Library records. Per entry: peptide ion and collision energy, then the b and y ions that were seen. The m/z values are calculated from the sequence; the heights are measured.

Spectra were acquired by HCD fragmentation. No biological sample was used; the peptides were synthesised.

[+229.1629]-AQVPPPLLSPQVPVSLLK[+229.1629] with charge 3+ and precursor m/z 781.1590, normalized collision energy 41
peak 301.207 / 14 = b_1
peak 376.276 / 47 = y_1
peak 429.266 / 47 = b_2
peak 489.360 / 27 = y_2
peak 528.334 / 100 = b_3
peak 602.444 / 10 = y_3
peak 625.387 / 9 = b_4
peak 689.476 / 29 = y_4
peak 788.544 / 7 = y_5
peak 885.597 / 67 = y_6
peak 932.577 / 14 = b_7
peak 984.665 / 5 = y_7
peak 1045.661 / 4 = b_8
peak 1132.693 / 6 = b_9
peak 1209.777 / 5 = y_9

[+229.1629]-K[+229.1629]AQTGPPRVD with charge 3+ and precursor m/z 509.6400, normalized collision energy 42
peak 134.045 / 6 = y_1
peak 233.113 / 5 = y_2
peak 292.164 / 2 = y_5++
peak 294.218 / 11 = b_1++
peak 329.736 / 14 = b_2++
peak 393.766 / 28 = b_3++
peak 444.289 / 15 = b_4++
peak 472.800 / 100 = b_5++
peak 486.267 / 5 = y_4
peak 521.326 / 13 = b_6++
peak 569.853 / 16 = b_7++
peak 583.320 / 7 = y_5
peak 587.428 / 5 = b_1
peak 640.341 / 13 = y_6
peak 741.389 / 15 = y_7
peak 869.448 / 5 = y_8
peak 940.485 / 12 = y_9
peak 944.593 / 3 = b_5

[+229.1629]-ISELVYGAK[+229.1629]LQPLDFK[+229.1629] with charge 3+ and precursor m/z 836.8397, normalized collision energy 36
peak 343.254 / 37 = b_1
peak 376.276 / 28 = y_1
peak 424.758 / 2 = y_5++
peak 430.286 / 13 = b_2
peak 523.344 / 100 = y_2
peak 559.329 / 36 = b_3
peak 638.371 / 21 = y_3
peak 672.413 / 40 = b_4
peak 710.434 / 57 = b_9++
peak 723.958 / 11 = y_8++
peak 751.455 / 6 = y_4
peak 759.476 / 5 = y_9++
peak 766.976 / 37 = b_10++
peak 771.481 / 39 = b_5
peak 787.987 / 16 = y_10++
peak 831.006 / 72 = b_11++
peak 848.508 / 93 = y_5
peak 869.519 / 20 = y_11++
peak 879.532 / 1 = b_12++
peak 919.053 / 8 = y_12++
peak 934.545 / 13 = b_6
peak 936.074 / 4 = b_13++
peak 975.595 / 7 = y_13++
peak 976.567 / 13 = y_6
peak 991.566 / 8 = b_7
peak 993.587 / 27 = b_14++
peak 1040.116 / 3 = y_14++
peak 1062.603 / 7 = b_8
peak 1067.122 / 2 = b_15++
peak 1083.632 / 16 = y_15++
peak 1089.651 / 11 = y_7
peak 1419.861 / 2 = b_9

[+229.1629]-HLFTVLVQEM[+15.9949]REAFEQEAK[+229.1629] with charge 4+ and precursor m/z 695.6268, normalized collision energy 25
peak 224.160 / 3 = y_2++
peak 288.681 / 2 = y_3++
peak 314.194 / 5 = b_3++
peak 352.711 / 13 = y_4++
peak 364.718 / 13 = b_4++
peak 367.229 / 2 = b_1
peak 376.276 / 55 = y_1
peak 414.252 / 42 = b_5++
peak 417.232 / 3 = y_5++
peak 447.313 / 100 = y_2
peak 470.795 / 63 = b_6++
peak 480.313 / 3 = b_2
peak 490.766 / 6 = y_6++
peak 520.329 / 22 = b_7++
peak 533.967 / 2 = b_11+++
peak 576.355 / 57 = y_3
peak 576.982 / 12 = b_12+++
peak 580.952 / 2 = y_12+++
peak 584.358 / 11 = b_8++
peak 600.661 / 13 = b_13+++
peak 627.382 / 6 = b_3
peak 648.879 / 10 = b_9++
peak 649.684 / 2 = b_14+++
peak 668.857 / 6 = y_9++
peak 692.698 / 7 = b_15+++
peak 704.414 / 30 = y_4
peak 722.397 / 4 = b_10++
peak 728.429 / 9 = b_4
peak 742.374 / 9 = y_10++
peak 778.398 / 21 = b_17+++
peak 800.448 / 6 = b_11++
peak 806.896 / 21 = y_11++
peak 827.498 / 23 = b_5
peak 833.457 / 10 = y_5
peak 864.969 / 22 = b_12++
peak 870.925 / 41 = y_12++
peak 900.487 / 76 = b_13++
peak 920.459 / 26 = y_13++
peak 940.582 / 21 = b_6
peak 974.022 / 65 = b_14++
peak 977.001 / 8 = y_14++
peak 980.525 / 3 = y_6
peak 1038.543 / 55 = b_15++
peak 1102.572 / 11 = b_16++

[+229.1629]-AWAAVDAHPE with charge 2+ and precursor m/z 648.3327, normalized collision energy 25
peak 245.113 / 75 = y_2
peak 301.207 / 4 = b_1
peak 382.172 / 7 = y_3
peak 453.209 / 29 = y_4
peak 487.287 / 2 = b_2
peak 526.280 / 100 = b_8++
peak 558.324 / 3 = b_3
peak 568.236 / 1 = y_5
peak 574.806 / 6 = b_9++
peak 629.361 / 5 = b_4
peak 728.429 / 5 = b_5
peak 809.379 / 1 = y_8
peak 843.456 / 35 = b_6
peak 914.493 / 37 = b_7
peak 995.458 / 2 = y_9
peak 1051.552 / 23 = b_8

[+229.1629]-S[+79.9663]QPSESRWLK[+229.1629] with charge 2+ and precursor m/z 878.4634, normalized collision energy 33
peak 376.276 / 98 = y_1
peak 397.169 / 47 = b_1
peak 459.790 / 32 = y_5++
peak 489.360 / 29 = y_2
peak 524.311 / 9 = y_6++
peak 525.227 / 13 = b_2
peak 616.353 / 67 = y_8++
peak 675.439 / 48 = y_3
peak 680.383 / 100 = y_9++
peak 690.829 / 7 = b_9++
peak 831.540 / 11 = y_4
peak 918.572 / 76 = y_5
peak 1231.700 / 86 = y_8
peak 1359.758 / 16 = y_9

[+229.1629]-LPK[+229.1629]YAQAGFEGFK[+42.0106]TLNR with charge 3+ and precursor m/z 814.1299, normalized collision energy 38
peak 175.119 / 35 = y_1
peak 289.162 / 7 = y_2
peak 343.254 / 100 = b_1
peak 399.286 / 15 = b_3++
peak 402.246 / 7 = y_3
peak 440.307 / 3 = b_2
peak 480.818 / 23 = b_4++
peak 503.294 / 14 = y_4
peak 516.336 / 32 = b_5++
peak 580.366 / 58 = b_6++
peak 615.884 / 32 = b_7++
peak 644.395 / 30 = b_8++
peak 673.399 / 11 = y_5
peak 717.929 / 14 = b_9++
peak 782.450 / 22 = b_10++
peak 810.961 / 19 = b_11++
peak 820.468 / 6 = y_6
peak 877.489 / 32 = y_7
peak 884.495 / 8 = b_12++
peak 969.548 / 5 = b_13++
peak 1006.532 / 19 = y_8
peak 1020.072 / 3 = b_14++
peak 1031.665 / 3 = b_5
peak 1049.568 / 68 = y_16++
peak 1133.635 / 7 = b_16++
peak 1153.600 / 6 = y_9
peak 1159.724 / 3 = b_6
peak 1210.621 / 25 = y_10
peak 1281.659 / 20 = y_11
peak 1287.782 / 2 = b_8
peak 1409.717 / 10 = y_12
peak 1480.754 / 8 = y_13
peak 1643.818 / 5 = y_14

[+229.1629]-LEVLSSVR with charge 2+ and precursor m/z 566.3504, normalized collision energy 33
peak 175.119 / 100 = y_1
peak 274.187 / 8 = y_2
peak 343.254 / 31 = b_1
peak 361.219 / 4 = y_3
peak 448.251 / 7 = y_4
peak 472.297 / 36 = b_2
peak 561.336 / 11 = y_5
peak 571.365 / 37 = b_3
peak 660.404 / 27 = y_6
peak 684.449 / 27 = b_4
peak 771.481 / 17 = b_5
peak 789.446 / 28 = y_7
peak 858.513 / 25 = b_6
peak 957.582 / 12 = b_7